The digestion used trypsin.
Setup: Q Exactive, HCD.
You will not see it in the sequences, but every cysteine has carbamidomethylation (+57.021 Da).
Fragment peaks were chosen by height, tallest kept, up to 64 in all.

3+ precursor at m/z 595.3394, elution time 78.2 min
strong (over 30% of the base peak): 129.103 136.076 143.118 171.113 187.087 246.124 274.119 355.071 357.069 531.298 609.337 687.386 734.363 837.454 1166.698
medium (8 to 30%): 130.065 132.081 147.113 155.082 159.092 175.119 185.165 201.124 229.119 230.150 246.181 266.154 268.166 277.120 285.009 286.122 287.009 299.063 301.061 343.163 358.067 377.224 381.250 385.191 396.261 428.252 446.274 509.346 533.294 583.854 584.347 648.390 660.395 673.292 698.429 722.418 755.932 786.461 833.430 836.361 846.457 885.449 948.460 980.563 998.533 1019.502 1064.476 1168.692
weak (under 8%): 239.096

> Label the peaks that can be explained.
[(129.103, "y1-H2O"), (147.113, "y1"), (159.092, "imm. W"), (246.124, "a2"), (246.181, "y2"), (266.154, "y5^2"), (268.166, "internal PGL"), (274.119, "b2"), (286.122, "internal PGM"), (377.224, "y3"), (381.250, "internal PGLL"), (385.191, "internal VPGM"), (396.261, "internal KPGL"), (531.298, "y5"), (583.854, "y12^2"), (687.386, "y7"), (698.429, "y14^2"), (755.932, "y15^2"), (786.461, "y8"), (885.449, "b8"), (998.533, "b9"), (1166.698, "y12")]

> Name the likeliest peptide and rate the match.
SWDTKPGLLVGVPGMVK
Assignment confidence: 90%

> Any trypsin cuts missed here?
The peptide contains none.

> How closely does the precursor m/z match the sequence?
Calculated m/z: 595.3307; error: +14.6 ppm.

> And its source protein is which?
Glutathione hydrolase 7 (Ggt7, Q99JP7), residues 221 to 237.